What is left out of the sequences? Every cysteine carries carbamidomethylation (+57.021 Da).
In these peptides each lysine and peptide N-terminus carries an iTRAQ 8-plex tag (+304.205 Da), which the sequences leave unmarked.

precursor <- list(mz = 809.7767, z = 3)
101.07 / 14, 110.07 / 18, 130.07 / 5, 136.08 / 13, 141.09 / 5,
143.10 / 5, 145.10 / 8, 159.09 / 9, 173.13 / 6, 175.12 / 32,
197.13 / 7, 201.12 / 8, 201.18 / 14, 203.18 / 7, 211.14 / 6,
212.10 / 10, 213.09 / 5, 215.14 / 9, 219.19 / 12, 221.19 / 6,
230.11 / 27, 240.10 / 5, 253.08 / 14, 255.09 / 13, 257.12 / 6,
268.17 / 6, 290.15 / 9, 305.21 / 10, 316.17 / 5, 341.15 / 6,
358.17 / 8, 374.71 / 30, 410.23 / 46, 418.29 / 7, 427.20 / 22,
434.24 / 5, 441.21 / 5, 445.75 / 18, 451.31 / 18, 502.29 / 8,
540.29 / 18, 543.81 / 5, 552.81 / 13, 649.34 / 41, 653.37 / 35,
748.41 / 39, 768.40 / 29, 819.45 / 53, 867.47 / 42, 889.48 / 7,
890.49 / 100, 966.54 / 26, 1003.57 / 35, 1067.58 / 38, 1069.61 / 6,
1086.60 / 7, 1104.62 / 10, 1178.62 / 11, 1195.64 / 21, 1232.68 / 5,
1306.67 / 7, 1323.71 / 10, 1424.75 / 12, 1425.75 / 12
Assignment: GGTEVAAITQQTVVDIIHDR (confidence 0.99)
Mods: only the fixed ones
Theoretical neutral mass: 2426.3072 Da
Bonds covered: 16 of 19
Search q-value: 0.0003
From protein: MYND-type domain-containing protein (C7M84_007107, A0A3R7PK09)
Residues: 215-234
Taxon: Penaeus vannamei
Identified fragments: 101.07 is immonium Q, 110.07 is immonium H, 173.13 is internal TV-CO, 175.12 is y1, 197.13 is internal IT-H2O, 201.12 is internal TV, 212.10 is internal TQ-H2O, 215.14 is internal IT, 230.11 is internal TQ, 290.15 is y2, 358.17 is internal TQQ, 427.20 is y3, 434.24 is y7 2+, 502.29 is b3-H2O, 540.29 is y4, 649.34 is b4, 653.37 is y5, 748.41 is b5, 768.40 is y6, 819.45 is b6, 867.47 is y7, 890.49 is b7, 966.54 is y8, 1003.57 is b8, 1067.58 is y9, 1086.60 is b9-H2O, 1104.62 is b9, 1178.62 is y10-NH3, 1195.64 is y10, 1232.68 is b10, 1306.67 is y11-NH3, 1323.71 is y11, 1424.75 is y12, 1425.75 is y12 13C

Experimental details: Sample from Penaeus vannamei. Sample details: material: hepatopancreas; treatment: white spot syndrome virus infection; time: 12 h post infection. Peptides were generated by digestion with trypsin. Tandem mass spectra were obtained on Q Exactive HF.